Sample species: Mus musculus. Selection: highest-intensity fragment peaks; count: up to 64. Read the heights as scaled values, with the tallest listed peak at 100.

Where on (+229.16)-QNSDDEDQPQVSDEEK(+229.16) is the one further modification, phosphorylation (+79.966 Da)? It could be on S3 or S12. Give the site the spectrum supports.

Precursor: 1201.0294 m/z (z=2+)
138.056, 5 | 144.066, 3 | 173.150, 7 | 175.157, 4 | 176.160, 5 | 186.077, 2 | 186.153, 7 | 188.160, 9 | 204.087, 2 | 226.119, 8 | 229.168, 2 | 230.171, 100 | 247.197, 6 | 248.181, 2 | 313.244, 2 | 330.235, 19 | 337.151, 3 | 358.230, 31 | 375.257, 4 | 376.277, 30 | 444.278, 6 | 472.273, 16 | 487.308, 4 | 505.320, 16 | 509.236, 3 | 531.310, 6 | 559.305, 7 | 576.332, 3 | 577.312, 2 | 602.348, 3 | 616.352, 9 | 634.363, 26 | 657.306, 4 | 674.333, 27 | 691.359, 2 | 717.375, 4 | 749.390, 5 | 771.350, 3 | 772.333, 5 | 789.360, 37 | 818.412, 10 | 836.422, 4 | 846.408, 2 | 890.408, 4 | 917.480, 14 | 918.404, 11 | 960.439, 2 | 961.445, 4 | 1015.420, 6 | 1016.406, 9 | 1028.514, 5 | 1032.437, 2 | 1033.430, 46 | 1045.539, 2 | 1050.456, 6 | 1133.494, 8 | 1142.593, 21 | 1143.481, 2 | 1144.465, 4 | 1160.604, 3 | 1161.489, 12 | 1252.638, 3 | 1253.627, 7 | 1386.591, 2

The peptide is (+229.16)-QNSDDEDQPQVS(+79.97)DEEK(+229.16); the site is S12. The site that agrees with b4+ at 674.333, b5+ at 789.360 and b7+ at 1033.430 is S12 and not S3.

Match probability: 99%
Peak identities: 376.277 y1+ | 505.320 y2+ | 634.363 y3+ | 749.390 y4+ | 358.230 b1+ | 472.273 b2+ | 559.305 b3+ | 674.333 b4+ | 789.360 b5+ | 918.404 b6+ | 1033.430 b7+ | 1161.489 b8+ | 1386.591 b10+ | 487.308 y2-H2O+ | 616.352 y3-H2O+ | 818.412 y5-H3PO4+ | 917.480 y6-H3PO4+ | 1045.539 y7-H3PO4+ | 1142.593 y8-H3PO4+ | 657.306 b4-NH3+ | 771.350 b5-H2O+ | 772.333 b5-NH3+ | 1016.406 b7-NH3+ | 1144.465 b8-NH3+ | 330.235 a1+ | 444.278 a2+ | 531.310 a3+ | 890.408 a6+ | 1133.494 a8+ | 226.119 internal QP | 230.171 whole tag